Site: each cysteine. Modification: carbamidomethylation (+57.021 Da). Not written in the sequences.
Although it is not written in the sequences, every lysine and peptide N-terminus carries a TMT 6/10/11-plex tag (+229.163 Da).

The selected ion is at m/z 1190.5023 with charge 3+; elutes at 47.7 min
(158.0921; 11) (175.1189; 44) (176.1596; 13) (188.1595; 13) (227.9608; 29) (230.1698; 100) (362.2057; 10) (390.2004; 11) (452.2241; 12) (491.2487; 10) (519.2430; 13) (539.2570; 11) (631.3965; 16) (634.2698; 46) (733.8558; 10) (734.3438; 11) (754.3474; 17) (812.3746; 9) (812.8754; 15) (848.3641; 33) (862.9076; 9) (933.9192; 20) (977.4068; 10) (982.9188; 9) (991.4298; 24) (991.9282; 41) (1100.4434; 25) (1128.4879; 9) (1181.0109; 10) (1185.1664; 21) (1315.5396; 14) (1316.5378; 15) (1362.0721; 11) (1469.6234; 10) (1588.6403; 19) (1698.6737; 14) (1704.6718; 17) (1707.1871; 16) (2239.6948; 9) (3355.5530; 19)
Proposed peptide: CEDVDECKEQDDLCSQGCENTSGGYR
Posterior probability: 99%
Modifications: only the fixed ones | Cleavages seen: 14 of 25 | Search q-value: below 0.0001 | Precursor neutral mass: 3568.485 Da | Residues the ladder does not order: V4-D5, C7-E9, Q10-D11, L13-C14, S15-Q16, G17-E19, N20-T21, G23-Y25
Marked peaks:
(158.0921; 11) [y(1)-NH3] (175.1189; 44) [y(1)] (176.1596; 13) [n/a] (188.1595; 13) [n/a] (227.9608; 29) [n/a] (230.1698; 100) [cleaved tag] (362.2057; 10) [a(1)] (390.2004; 11) [b(1)] (452.2241; 12) [y(4)] (491.2487; 10) [a(2)] (519.2430; 13) [b(2)] (539.2570; 11) [y(5)] (631.3965; 16) [n/a] (634.2698; 46) [b(3)] (733.8558; 10) [n/a] (734.3438; 11) [n/a] (754.3474; 17) [y(7)] (812.3746; 9) [b(9) 2+] (812.8754; 15) [b(9) 2+ isotope] (848.3641; 33) [b(5)] (862.9076; 9) [n/a] (933.9192; 20) [b(11) 2+] (977.4068; 10) [b(6)] (982.9188; 9) [b(12)-NH3 2+] (991.4298; 24) [b(12) 2+] (991.9282; 41) [b(12) 2+ isotope] (1100.4434; 25) [y(10)] (1128.4879; 9) [n/a] (1181.0109; 10) [n/a] (1185.1664; 21) [n/a] (1315.5396; 14) [y(12)] (1316.5378; 15) [y(12) isotope] (1362.0721; 11) [n/a] (1469.6234; 10) [n/a] (1588.6403; 19) [y(14)] (1698.6737; 14) [n/a] (1704.6718; 17) [n/a] (1707.1871; 16) [n/a] (2239.6948; 9) [n/a] (3355.5530; 19) [n/a]

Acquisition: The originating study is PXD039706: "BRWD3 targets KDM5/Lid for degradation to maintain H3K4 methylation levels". The material is from Drosophila melanogaster. Experimental condition: material: embryos; time: 18-24 h after egg laying; extract: anti-HA immunoprecipitation; mixed conditions: BRWD3-HA IP and Oregon-R control IP, 3 replicates each. Cleavage enzyme: trypsin. Peptides were fragmented with HCD and the spectra were recorded on Orbitrap Fusion.